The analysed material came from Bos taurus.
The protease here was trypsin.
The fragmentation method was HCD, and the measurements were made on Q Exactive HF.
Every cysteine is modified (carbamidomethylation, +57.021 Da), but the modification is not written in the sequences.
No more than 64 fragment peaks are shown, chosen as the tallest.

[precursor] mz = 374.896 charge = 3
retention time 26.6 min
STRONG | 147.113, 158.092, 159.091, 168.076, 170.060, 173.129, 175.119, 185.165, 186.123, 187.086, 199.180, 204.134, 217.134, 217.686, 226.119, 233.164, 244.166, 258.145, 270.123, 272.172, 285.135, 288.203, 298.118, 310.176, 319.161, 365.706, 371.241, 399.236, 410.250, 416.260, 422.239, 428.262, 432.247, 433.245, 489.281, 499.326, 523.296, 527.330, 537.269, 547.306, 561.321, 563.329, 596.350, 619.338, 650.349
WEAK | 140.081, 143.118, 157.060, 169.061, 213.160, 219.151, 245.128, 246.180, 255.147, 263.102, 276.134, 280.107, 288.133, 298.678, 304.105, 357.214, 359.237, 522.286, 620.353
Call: RLGTVPQVPR
Est. probability: 99%
PTMs: none
Elemental formula: C49H87N17O13
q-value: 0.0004
Source protein: Basement membrane-specific heparan sulfate proteoglycan core protein (HSPG2, A0AAA9TDR0)
Protein positions: 189-198
Residues whose order the peaks leave open: R1-T4, P6-Q7
Peaks accounted for: y1-NH3 = 158.092, y1 = 175.119, y3++ = 186.123, y2-NH3 = 255.147, internal GTV = 258.145, y2 = 272.172, y5++ = 298.678, y3 = 371.241, b4-H2O = 410.250, internal PQVP = 422.239, b4 = 428.262, b5 = 527.330, y5 = 596.350